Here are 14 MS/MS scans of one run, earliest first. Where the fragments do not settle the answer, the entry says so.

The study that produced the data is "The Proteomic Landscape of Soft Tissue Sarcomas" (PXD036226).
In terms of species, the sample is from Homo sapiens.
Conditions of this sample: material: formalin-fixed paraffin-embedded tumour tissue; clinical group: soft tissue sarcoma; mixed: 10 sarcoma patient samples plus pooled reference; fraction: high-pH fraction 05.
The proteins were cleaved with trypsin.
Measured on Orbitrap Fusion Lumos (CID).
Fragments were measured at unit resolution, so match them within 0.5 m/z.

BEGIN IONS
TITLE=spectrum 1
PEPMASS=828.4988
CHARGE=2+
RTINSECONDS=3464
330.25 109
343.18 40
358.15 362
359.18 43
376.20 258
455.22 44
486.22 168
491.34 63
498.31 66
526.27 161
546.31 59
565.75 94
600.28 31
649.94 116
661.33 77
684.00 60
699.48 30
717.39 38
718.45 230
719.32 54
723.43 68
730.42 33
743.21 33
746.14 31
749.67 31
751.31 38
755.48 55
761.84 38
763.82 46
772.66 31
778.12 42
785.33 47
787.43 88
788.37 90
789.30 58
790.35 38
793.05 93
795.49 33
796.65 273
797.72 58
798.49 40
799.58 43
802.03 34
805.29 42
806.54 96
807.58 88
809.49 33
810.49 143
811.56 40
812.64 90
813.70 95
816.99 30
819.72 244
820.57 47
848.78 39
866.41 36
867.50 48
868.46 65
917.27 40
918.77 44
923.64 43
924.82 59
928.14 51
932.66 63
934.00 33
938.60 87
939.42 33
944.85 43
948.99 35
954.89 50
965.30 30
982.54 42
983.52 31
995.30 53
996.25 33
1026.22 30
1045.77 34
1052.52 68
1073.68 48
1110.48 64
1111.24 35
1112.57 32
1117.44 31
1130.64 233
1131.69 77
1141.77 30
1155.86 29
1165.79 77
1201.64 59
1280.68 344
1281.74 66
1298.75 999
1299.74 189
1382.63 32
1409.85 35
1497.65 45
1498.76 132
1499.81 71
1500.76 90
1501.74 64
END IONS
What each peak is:
376.20,y1
491.34,y2
661.33,y4
718.45,y5
1130.64,y9
565.75,y9++
1201.64,y10
1298.75,y11
649.94,y11++
358.15,b1
455.22,b2
526.27,b3
938.60,b7
1052.52,b9
1165.79,b10
1280.68,b11
1112.57,y9-H2O
330.25,a1
498.31,a3
819.72,parent-H2O++
719.32,y5 isotope
939.42,b7 isotope
1131.69,y9 isotope
1299.74,y11 isotope
Proposed peptide: [TMT6plex]-QPAPTTIGGLN[Deamidated]K[TMT6plex]
Est. probability: 0.99
Error: +10.3 ppm
Intensity explained: 49%
Bonds covered: 8 of 11

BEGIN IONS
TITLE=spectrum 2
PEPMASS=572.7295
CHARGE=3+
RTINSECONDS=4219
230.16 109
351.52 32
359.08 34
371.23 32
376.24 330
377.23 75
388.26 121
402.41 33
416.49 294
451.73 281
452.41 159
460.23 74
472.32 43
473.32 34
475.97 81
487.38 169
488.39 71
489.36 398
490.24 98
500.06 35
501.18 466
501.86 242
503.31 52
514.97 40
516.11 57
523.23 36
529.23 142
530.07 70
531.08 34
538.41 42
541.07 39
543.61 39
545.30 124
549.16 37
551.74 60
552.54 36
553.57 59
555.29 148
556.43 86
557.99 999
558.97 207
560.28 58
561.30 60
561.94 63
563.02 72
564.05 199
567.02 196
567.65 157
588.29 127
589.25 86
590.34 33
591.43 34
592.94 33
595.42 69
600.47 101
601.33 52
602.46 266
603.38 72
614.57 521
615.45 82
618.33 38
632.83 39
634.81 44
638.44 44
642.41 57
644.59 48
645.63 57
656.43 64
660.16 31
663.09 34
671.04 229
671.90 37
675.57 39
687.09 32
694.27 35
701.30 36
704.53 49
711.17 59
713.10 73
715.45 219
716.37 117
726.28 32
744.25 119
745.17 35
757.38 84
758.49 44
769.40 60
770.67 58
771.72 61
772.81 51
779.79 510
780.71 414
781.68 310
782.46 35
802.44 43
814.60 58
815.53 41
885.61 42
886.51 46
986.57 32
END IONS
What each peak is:
376.24,y1
489.36,y2
602.46,y3
715.45,y4
814.60,y5
416.49,b3++
451.73,b4++
501.18,b5++
557.99,b6++
614.57,b7++
671.04,b8++
567.02,parent-H2O+++
377.23,y1 isotope
490.24,y2 isotope
603.38,y3 isotope
716.37,y4 isotope
Proposed peptide: [TMT6plex]-TK[TMT6plex]E[Methyl]AVLLLK[TMT6plex]
Est. probability: 0.85
Error: +8.0 ppm
Intensity explained: 41%
Bonds covered: 6 of 8

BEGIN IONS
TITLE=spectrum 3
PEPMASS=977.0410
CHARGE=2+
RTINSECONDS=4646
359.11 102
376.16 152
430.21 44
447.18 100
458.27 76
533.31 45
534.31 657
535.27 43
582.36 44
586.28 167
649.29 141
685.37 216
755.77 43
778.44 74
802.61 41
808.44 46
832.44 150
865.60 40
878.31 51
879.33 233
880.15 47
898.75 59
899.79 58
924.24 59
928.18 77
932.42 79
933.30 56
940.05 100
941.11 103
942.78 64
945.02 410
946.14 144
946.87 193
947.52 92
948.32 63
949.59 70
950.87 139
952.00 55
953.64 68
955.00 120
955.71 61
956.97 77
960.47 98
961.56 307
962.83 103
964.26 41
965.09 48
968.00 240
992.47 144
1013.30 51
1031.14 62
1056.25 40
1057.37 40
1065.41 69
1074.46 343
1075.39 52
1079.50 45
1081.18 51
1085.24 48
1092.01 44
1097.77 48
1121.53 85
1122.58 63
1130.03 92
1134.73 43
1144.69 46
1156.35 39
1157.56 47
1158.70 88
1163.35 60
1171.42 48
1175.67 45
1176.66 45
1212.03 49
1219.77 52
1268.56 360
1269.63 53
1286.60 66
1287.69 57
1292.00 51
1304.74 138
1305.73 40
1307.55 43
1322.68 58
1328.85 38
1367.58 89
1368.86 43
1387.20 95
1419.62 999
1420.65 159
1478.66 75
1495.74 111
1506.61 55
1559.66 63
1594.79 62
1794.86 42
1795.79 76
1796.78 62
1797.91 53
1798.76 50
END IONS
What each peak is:
376.16,y1
447.18,y2
534.31,y3
649.29,y4
778.44,y5
879.33,y6
992.47,y7
1121.53,y8
1268.56,y9
1367.58,y10
1495.74,y11
1594.79,y12
359.11,b1
458.27,b2
586.28,b3
685.37,b4
832.44,b5
961.56,b6
1074.46,b7
1175.67,b8
1304.74,b9
1419.62,b10
1506.61,b11
1157.56,b8-H2O
1286.60,b9-H2O
1559.66,b12-H2O
968.00,parent-H2O++
535.27,y3 isotope
880.15,y6 isotope
1075.39,b7 isotope
1122.58,y8 isotope
1269.63,y9 isotope
1305.73,b9 isotope
1420.65,b10 isotope
Proposed peptide: [TMT6plex]-EVQVFEITEN[Deamidated]SAK[TMT6plex]
Est. probability: 0.99
Error: +8.5 ppm
Intensity explained: 55%
Bonds covered: 12 of 12

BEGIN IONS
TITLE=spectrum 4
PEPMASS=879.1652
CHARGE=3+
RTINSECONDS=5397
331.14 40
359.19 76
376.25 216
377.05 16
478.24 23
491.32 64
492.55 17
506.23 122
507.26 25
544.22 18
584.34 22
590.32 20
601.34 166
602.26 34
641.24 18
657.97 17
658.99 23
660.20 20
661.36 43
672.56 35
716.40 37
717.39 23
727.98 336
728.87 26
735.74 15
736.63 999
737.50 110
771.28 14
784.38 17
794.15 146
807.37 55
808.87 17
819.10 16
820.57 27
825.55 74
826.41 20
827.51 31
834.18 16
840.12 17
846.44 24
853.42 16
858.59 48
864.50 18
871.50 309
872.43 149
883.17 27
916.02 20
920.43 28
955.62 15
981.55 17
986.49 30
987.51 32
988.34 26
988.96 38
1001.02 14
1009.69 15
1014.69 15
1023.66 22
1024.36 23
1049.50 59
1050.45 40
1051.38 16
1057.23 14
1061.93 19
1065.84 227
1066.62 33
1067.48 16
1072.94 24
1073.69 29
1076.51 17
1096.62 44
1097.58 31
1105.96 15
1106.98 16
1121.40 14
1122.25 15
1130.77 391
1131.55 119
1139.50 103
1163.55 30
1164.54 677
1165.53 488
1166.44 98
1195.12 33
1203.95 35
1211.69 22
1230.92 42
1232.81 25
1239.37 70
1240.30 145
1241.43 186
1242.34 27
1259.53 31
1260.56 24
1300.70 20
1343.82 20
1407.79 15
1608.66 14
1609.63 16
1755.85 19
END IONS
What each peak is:
376.25,y1
491.32,y2
661.36,y4
871.50,y6
986.49,y7
1343.82,y8
736.63,y9++
794.15,y10++
858.59,y11++
1065.84,y15++
1139.50,y16++
506.23,b2
807.37,b5
920.43,b6
1049.50,b7
1164.54,b8
825.55,b10++
883.17,b11++
1023.66,b14++
1130.77,b16++
478.24,a2
507.26,b2 isotope
872.43,y6 isotope
1050.45,b7 isotope
1165.53,b8 isotope
Proposed peptide: [TMT6plex]-EFPGFLEN[Deamidated]QK[TMT6plex]DPLAVDK[TMT6plex]
Est. probability: 0.80
Other possibilities: [TMT6plex]-EFPGFLENQ[Deamidated]K[TMT6plex]DPLAVDK[TMT6plex] (confidence 0.15)

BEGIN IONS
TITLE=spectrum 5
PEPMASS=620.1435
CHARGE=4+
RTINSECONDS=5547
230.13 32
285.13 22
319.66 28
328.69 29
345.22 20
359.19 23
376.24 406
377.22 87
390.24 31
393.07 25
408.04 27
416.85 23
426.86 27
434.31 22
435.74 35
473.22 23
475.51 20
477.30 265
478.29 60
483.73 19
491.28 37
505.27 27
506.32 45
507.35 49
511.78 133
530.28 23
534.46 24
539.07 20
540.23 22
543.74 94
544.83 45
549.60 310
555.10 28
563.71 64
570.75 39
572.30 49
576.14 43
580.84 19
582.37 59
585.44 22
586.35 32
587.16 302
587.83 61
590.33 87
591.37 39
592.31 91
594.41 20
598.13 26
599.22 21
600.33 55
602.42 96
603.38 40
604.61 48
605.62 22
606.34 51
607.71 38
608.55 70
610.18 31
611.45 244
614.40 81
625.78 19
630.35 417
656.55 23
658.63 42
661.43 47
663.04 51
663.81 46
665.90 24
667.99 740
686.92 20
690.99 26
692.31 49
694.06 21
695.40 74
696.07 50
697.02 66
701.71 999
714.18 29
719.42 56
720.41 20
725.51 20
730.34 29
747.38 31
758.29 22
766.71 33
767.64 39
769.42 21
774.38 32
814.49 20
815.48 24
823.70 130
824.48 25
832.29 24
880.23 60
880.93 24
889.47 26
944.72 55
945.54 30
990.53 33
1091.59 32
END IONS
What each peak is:
376.24,y1
477.30,y2
590.33,y3
719.42,y4
345.22,b1
511.78,b9+++
823.70,b10++
549.60,b10+++
587.16,b11+++
630.35,b12+++
667.99,b13+++
701.71,b14+++
377.22,y1 isotope
478.29,y2 isotope
591.37,y3 isotope
720.41,y4 isotope
Proposed peptide: [TMT6plex]-DLHK[TMT6plex]PIQE[Methyl]VIIELTK[TMT6plex]
Est. probability: 0.45
Other possibilities: [TMT6plex]-D[Methyl]LHK[TMT6plex]PIQEVIIELTK[TMT6plex] (confidence 0.40)

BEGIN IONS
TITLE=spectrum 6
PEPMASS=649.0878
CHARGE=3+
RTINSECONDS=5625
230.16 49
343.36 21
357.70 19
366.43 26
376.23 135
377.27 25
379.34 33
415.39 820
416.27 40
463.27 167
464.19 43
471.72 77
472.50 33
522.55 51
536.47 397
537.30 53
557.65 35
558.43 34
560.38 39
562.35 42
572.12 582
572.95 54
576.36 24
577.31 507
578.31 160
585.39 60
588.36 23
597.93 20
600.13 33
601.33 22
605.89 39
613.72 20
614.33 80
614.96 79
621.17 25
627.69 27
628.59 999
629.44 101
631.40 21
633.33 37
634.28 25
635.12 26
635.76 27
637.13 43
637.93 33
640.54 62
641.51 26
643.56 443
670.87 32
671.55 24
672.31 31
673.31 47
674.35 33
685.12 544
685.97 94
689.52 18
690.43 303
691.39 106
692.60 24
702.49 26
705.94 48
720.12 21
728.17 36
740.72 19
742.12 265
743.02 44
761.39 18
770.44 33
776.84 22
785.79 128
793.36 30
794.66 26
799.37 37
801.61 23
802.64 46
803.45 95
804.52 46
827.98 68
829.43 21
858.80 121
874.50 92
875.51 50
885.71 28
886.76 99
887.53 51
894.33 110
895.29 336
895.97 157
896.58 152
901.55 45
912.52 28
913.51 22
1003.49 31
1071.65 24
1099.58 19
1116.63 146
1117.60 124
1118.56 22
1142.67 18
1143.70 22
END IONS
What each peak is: none
Proposed peptide: unidentified

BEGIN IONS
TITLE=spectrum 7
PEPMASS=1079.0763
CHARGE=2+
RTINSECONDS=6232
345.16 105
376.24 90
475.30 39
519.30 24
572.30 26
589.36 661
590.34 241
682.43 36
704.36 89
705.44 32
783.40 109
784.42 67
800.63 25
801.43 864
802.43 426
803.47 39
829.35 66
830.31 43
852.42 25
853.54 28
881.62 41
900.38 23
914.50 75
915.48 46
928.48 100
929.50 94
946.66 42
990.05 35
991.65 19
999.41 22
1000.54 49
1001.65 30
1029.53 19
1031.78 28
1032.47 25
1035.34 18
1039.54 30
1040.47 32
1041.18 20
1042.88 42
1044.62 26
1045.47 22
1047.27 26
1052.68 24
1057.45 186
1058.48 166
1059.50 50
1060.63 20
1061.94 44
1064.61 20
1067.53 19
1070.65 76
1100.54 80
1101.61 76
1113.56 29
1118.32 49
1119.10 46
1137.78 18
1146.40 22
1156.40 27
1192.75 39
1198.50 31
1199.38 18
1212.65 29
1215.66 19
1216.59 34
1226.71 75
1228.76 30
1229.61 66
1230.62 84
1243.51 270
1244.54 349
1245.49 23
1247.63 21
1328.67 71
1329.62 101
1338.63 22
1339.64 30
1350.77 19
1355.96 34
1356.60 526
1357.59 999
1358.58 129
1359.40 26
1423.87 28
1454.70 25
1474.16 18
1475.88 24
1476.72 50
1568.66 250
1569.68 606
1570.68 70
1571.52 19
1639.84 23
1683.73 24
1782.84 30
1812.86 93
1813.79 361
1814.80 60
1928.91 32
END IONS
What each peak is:
376.24,y1
475.30,y2
589.36,y3
704.36,y4
801.43,y5
914.50,y6
1100.54,y7
1229.61,y8
1475.88,y10
1812.86,y13
345.16,b1
519.30,b3
829.35,b5
928.48,b6
1057.45,b7
1243.51,b8
1356.60,b9
1568.66,b11
572.30,y3-NH3
783.40,y5-H2O
1212.65,y8-NH3
1039.54,b7-H2O
1040.47,b7-NH3
1338.63,b9-H2O
1339.64,b9-NH3
900.38,a6
590.34,y3 isotope
705.44,y4 isotope
802.43,y5 isotope
830.31,b5 isotope
915.48,y6 isotope
Proposed peptide: [TMT6plex]-N[Deamidated]SSYFVEWIPN[Deamidated]NVK[TMT6plex]
Est. probability: 0.98
Error: +8.6 ppm
Intensity explained: 49%
Bonds covered: 12 of 13

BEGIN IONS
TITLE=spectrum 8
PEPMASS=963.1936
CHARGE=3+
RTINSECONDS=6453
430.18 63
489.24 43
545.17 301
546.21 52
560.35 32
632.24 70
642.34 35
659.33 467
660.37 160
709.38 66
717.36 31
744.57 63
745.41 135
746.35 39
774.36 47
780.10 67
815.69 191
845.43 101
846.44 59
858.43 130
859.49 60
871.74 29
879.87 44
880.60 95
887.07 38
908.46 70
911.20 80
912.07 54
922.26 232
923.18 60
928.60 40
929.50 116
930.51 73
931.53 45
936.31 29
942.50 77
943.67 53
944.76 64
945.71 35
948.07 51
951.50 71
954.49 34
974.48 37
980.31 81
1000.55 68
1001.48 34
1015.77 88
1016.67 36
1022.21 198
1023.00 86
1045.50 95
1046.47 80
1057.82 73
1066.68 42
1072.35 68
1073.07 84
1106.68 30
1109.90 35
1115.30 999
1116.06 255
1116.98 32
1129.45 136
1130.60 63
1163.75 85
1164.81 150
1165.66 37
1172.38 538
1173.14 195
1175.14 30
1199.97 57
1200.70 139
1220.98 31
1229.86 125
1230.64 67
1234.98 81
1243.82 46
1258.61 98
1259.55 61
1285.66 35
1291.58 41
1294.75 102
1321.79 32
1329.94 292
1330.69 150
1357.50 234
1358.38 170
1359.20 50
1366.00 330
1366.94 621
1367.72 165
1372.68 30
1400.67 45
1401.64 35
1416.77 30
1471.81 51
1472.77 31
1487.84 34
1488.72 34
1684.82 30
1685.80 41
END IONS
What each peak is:
489.24,y4
560.35,y5
659.33,y6
774.36,y7
845.43,y8
1416.77,y11
1487.84,y12
744.57,y12++
780.10,y13++
815.69,y14++
980.31,y17++
1015.77,y18++
1172.38,y21++
1229.86,y22++
430.18,b2
545.17,b3
632.24,b4
745.41,b5
858.43,b6
929.50,b7
1000.55,b8
1129.45,b9
1258.61,b10
1400.67,b12
1471.81,b13
1022.21,b16++
1115.30,b18++
1164.81,b19++
1243.82,b21++
1357.50,b23++
642.34,y6-NH3
1234.98,b21-H2O++ or b21-NH3++
546.21,b3 isotope
660.37,y6 isotope
746.35,b5 isotope
846.44,y8 isotope
859.49,b6 isotope
930.51,b7 isotope
1001.48,b8 isotope
1130.60,b9 isotope
1259.55,b10 isotope
1401.64,b12 isotope
1472.77,b13 isotope
1488.72,y12 isotope
Proposed peptide: [TMT6plex]-AEDSLLAAEEAAAK[TMT6plex]AE[Methyl]ADVASLNR
Est. probability: 0.60

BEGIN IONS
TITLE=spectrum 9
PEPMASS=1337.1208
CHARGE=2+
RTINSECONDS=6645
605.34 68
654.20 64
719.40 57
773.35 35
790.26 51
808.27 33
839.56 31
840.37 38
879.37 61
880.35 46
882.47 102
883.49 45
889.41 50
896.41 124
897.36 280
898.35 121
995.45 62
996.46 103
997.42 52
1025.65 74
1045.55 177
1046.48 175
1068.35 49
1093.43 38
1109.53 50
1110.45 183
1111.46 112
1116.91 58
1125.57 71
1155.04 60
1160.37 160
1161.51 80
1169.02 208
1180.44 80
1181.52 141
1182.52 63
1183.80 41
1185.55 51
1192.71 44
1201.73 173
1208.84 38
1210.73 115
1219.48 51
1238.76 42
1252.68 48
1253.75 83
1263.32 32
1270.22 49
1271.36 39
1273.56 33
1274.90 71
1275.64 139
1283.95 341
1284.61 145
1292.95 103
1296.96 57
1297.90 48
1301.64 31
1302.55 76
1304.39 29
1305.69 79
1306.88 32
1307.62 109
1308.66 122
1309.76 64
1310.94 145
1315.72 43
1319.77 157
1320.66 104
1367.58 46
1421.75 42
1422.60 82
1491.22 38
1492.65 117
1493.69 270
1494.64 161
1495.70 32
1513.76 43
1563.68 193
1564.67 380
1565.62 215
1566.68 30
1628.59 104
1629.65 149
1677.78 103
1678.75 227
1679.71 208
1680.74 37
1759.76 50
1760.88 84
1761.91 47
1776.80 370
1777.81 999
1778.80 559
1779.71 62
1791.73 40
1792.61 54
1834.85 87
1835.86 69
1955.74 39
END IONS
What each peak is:
654.20,y6
840.37,y7
897.36,y8
996.46,y9
1110.45,y10
1181.52,y11
1252.68,y12
1628.59,y15
1791.73,y16
605.34,b3
719.40,b4
882.47,b5
1045.55,b6
1307.62,b8
1421.75,b9
1492.65,b10
1563.68,b11
1677.78,b12
1776.80,b13
879.37,y8-H2O
1093.43,y10-NH3
1759.76,b13-NH3
883.49,b5 isotope
898.35,y8 isotope
997.42,y9 isotope
1111.46,y10 isotope
1182.52,y11 isotope
1792.61,y16 isotope
Proposed peptide: [TMT6plex]-VYINYYDM[Oxidation]NAANVGWN[Deamidated]NSTFA
Est. probability: 0.30
Other possibilities: [TMT6plex]-VYINYYDM[Oxidation]NAAN[Deamidated]VGWNNSTFA (confidence 0.30); [TMT6plex]-VYINYYDM[Oxidation]NAANVGWNN[Deamidated]STFA (confidence 0.15); [TMT6plex]-VYINYYDM[Oxidation]N[Deamidated]AANVGWNNSTFA (confidence 0.15)

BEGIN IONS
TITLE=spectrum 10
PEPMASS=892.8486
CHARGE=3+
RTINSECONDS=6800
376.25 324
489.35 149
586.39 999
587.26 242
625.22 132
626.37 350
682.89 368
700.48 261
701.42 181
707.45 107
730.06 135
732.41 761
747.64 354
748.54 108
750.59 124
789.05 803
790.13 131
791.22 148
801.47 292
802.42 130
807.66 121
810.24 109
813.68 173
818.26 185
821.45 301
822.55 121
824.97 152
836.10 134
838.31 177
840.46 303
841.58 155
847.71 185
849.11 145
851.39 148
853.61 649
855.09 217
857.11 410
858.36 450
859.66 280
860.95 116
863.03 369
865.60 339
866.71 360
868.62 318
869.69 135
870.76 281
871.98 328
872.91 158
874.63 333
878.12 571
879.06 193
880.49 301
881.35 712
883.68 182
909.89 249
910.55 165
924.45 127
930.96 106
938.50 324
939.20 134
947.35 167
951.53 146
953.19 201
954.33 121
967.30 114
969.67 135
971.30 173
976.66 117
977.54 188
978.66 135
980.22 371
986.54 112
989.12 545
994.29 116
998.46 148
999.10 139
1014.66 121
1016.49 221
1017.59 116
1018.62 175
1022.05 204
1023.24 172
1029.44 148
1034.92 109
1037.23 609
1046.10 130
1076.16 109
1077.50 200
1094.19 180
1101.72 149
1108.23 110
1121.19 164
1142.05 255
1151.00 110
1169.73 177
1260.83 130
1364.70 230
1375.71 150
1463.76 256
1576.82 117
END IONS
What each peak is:
376.25,y1
489.35,y2
586.39,y3
700.48,y4
801.47,y5
858.36,y6
976.66,b7
1364.70,b10
682.89,b10++
1463.76,b11
732.41,b11++
1576.82,b12
789.05,b12++
853.61,b13++
909.89,b14++
938.50,b15++
989.12,b16++
1046.10,b17++
1151.00,b19++
980.22,b16-H2O++
1037.23,b17-H2O++
587.26,y3 isotope
802.42,y5 isotope
Proposed peptide: [TMT6plex]-VTFNGLN[Deamidated]QM[Oxidation]IVIELGTNPLK[TMT6plex]
Est. probability: 0.40
Other possibilities: [TMT6plex]-VTFN[Deamidated]GLNQM[Oxidation]IVIELGTNPLK[TMT6plex] (confidence 0.40); [TMT6plex]-VTFNGLNQ[Deamidated]M[Oxidation]IVIELGTNPLK[TMT6plex] (confidence 0.05)

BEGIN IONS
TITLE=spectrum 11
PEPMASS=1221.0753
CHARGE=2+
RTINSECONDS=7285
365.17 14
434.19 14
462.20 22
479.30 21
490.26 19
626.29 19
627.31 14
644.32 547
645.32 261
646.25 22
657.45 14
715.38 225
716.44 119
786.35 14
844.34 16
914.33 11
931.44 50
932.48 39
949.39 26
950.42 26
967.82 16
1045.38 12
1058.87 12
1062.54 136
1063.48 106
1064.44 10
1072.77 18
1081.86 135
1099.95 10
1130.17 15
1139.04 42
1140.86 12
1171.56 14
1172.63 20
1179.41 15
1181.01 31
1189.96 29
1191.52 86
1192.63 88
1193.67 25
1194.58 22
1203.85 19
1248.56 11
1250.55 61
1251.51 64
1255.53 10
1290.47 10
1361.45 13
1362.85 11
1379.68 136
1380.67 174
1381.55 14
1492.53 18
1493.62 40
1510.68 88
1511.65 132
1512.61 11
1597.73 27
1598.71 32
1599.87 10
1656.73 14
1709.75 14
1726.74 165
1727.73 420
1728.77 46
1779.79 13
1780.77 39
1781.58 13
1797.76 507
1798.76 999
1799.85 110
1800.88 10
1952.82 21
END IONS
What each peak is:
490.26,y4
644.32,y6
715.38,y7
1250.55,y12
949.39,b6
1191.52,b8
1510.68,b11
1597.73,b12
1726.74,b13
1797.76,b14
1493.62,b11-NH3
1779.79,b14-H2O
1780.77,b14-NH3
1062.54,b7 or y10
1379.68,b10 or y13
645.32,y6 isotope
716.44,y7 isotope
1598.71,b12 isotope
1781.58,b14-NH3 isotope
Proposed peptide: [TMT6plex]-NPTDEYLEGMMSEAPGPINF
Est. probability: 0.99
Error: +9.5 ppm
Intensity explained: 45%
Bonds covered: 7 of 19

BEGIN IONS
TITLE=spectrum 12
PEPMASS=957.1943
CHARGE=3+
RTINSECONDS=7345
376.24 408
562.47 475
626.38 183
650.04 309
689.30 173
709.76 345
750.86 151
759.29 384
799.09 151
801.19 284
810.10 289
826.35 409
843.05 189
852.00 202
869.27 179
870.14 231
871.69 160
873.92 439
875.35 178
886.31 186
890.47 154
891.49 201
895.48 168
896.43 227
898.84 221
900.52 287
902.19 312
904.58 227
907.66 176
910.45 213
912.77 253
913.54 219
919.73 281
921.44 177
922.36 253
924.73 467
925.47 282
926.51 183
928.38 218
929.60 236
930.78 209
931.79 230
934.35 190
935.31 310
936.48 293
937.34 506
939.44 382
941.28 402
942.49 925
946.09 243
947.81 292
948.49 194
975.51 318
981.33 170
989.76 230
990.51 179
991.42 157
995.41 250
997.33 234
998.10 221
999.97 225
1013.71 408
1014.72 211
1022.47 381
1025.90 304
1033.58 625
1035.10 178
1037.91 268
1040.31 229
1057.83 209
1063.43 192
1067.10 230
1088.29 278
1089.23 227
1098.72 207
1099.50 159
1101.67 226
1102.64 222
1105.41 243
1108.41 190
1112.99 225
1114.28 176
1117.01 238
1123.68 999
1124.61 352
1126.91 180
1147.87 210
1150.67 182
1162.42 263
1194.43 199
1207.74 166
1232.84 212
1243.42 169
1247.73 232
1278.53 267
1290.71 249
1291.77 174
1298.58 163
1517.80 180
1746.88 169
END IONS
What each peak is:
376.24,y1
826.35,y5
925.47,y6
1123.68,y8
562.47,y8++
626.38,y9++
904.58,y14++
947.81,y15++
1207.74,y20++
975.51,b7
1290.71,b10
709.76,b11++
1517.80,b12
759.29,b12++
810.10,b13++
1746.88,b14
873.92,b14++
1022.47,b17++
1247.73,b21++
1013.71,b17-H2O++
926.51,y6 isotope
1124.61,y8 isotope
1291.77,b10 isotope
Proposed peptide: [TMT6plex]-LLDFGSLSN[Deamidated]LQVTQPTVGMN[Deamidated]FK[TMT6plex]
Est. probability: 0.75
Other possibilities: [TMT6plex]-LLDFGSLSNLQ[Deamidated]VTQPTVGMN[Deamidated]FK[TMT6plex] (confidence 0.10)

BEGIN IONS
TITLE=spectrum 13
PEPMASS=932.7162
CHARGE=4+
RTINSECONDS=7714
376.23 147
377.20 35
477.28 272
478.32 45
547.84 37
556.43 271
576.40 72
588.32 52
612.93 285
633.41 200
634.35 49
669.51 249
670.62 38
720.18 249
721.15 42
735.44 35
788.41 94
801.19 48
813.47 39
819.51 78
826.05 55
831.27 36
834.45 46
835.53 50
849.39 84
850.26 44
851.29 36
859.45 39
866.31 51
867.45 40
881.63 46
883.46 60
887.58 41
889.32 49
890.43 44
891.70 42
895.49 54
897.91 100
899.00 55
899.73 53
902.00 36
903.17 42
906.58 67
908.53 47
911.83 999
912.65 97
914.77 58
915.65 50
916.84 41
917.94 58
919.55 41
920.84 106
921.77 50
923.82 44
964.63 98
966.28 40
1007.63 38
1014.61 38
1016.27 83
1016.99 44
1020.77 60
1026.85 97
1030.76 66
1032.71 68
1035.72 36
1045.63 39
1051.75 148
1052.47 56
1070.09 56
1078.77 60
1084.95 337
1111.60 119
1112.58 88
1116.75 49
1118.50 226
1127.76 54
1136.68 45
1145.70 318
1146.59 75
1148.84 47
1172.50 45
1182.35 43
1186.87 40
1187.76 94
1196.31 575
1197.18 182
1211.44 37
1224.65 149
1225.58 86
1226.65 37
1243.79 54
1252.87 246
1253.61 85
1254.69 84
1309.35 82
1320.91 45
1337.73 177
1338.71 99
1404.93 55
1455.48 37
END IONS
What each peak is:
376.23,y1
477.28,y2
576.40,y3
633.41,y4
819.51,y5
849.39,y13++
1145.70,y18++
1196.31,y19++
1252.87,y20++
1309.35,y21++
588.32,b4
735.44,b5
964.63,b7
1111.60,b8
556.43,b8++
1224.65,b9
612.93,b9++
1337.73,b10
669.51,b10++
1016.27,b16++
1051.75,b17++
377.20,y1 isotope
478.32,y2 isotope
634.35,y4 isotope
1112.58,b8 isotope
1225.58,b9 isotope
1338.71,b10 isotope
Proposed peptide: [TMT6plex]-SGTIFDNFLITNDEAYAEEFGN[Deamidated]ETWGVTK[TMT6plex]
Est. probability: 0.40
Other possibilities: [TMT6plex]-SGTIFDNFLITN[Deamidated]DEAYAEEFGNETWGVTK[TMT6plex] (confidence 0.20)

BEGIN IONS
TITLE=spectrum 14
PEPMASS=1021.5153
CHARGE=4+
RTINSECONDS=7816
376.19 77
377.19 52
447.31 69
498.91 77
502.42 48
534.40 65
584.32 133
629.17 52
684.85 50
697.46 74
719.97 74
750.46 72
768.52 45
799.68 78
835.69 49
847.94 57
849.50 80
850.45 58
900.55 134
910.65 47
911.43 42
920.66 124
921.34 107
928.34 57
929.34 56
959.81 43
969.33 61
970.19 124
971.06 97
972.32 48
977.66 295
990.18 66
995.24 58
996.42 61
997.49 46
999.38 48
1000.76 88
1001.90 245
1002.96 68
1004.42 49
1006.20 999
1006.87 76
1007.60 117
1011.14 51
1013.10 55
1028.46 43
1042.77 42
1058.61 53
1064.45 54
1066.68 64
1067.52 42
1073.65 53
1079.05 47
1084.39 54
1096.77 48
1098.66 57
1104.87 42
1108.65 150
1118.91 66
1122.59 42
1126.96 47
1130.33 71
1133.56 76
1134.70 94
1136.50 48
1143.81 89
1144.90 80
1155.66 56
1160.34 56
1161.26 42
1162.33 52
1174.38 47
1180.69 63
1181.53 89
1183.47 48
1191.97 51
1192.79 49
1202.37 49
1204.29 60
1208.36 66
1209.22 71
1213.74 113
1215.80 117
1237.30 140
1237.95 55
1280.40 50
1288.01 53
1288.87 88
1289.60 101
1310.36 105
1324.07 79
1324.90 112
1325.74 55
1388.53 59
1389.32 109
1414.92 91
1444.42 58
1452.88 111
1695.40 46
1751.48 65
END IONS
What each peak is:
376.19,y1
447.31,y2
584.32,y3
768.52,y5
1155.66,y8
920.66,y14++
970.19,y15++
1143.81,y18++
1006.20,y24+++
849.50,b6
996.42,b7
1180.69,b9
1122.59,b18++
1134.70,y18-H2O++
1007.60,b16-H2O++
997.49,b7 isotope
Proposed peptide: [TMT6plex]-FQSSAVM[Oxidation]ALQEAC[Carbamidomethyl]EAYLVGLFEDTNLC[Carbamidomethyl]AIHAK[TMT6plex] plus a sodium ion in place of a proton (+21.982 Da), site not determined
Est. probability: 0.90